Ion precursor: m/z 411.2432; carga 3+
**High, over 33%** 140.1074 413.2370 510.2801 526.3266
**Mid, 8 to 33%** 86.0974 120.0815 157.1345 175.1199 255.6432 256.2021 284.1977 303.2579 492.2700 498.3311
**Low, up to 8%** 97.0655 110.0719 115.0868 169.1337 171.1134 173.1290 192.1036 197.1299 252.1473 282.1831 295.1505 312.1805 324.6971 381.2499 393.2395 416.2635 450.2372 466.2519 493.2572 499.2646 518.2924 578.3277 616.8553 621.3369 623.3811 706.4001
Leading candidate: K(+56.03)VELPVPTHR
Certainty: 80%
Could also be: (+56.03)-KVELPVPTHR, probability 10%
Taxon: Homo sapiens; Measured neutral mass: 1230.708 Da
Explained peaks for the first candidate:
- 175.12: y(1)
- 312.18: y(2)
- 510.28: y(4)
- 255.64: y(4)^2
- 706.40: y(6)
- 284.20: b(2)
- 413.24: b(3)
- 526.33: b(4)
- 623.38: b(5)
- 295.15: y(2)-17
- 492.27: y(4)-18
- 493.26: y(4)-17
- 466.25: y(8)-17^2
- 157.13: a(1)
- 256.20: a(2)
- 498.33: a(4)
- 169.13: internal-PV-28
- 197.13: internal-PV
- 86.10: imm(L/I)
- 110.07: imm(H)

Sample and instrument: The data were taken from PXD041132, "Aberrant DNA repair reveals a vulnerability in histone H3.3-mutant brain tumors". Species of origin: Homo sapiens. The sample: strain: U2OS; material: cells (histone gel bands from total extract). For digestion, trypsin was used. Instrument: Q Exactive HF; fragmentation: HCD.